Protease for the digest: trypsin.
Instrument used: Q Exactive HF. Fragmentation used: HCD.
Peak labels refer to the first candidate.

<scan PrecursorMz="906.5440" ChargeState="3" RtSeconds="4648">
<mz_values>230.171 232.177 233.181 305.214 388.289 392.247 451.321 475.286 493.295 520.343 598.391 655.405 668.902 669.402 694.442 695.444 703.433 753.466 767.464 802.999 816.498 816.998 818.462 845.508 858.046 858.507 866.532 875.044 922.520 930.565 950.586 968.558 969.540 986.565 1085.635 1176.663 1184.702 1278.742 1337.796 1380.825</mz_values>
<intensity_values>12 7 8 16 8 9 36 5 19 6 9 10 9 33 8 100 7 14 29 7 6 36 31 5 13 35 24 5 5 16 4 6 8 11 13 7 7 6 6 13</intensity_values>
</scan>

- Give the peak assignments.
  451.32 = y1 +K[TMTpro]; 598.39 = y2 +F; 695.44 = y3 +P; 858.51 = y4 +Y; 986.57 = y5 +Q; 1085.64 = y6 +V; 1184.70 = y7 +V; 1380.83 = y9 +PV; 950.59 = y11²⁺ +SK[TMTpro]; 392.25 = b1 +[TMTpro]-S; 493.30 = b2 +T; 703.43 = b4 +PL; 818.46 = b5 +D; 1337.80 = b7 +SK[TMTpro]; 669.40 = b7²⁺; 767.46 = b9²⁺ +PV; 817.00 = b10²⁺ +V; 866.53 = b11²⁺ +V; 930.57 = b12²⁺ +Q; 969.54 = y5-NH3; 475.29 = b2-H2O; 520.34 = int. SK[TMTpro]; 845.51 = int. PLDSK[TMTpro]; 305.21 = intact tag

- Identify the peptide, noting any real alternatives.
  [TMTpro]-STPLDSK[TMTpro]PVVVQYPFK[TMTpro]
How sure: 99%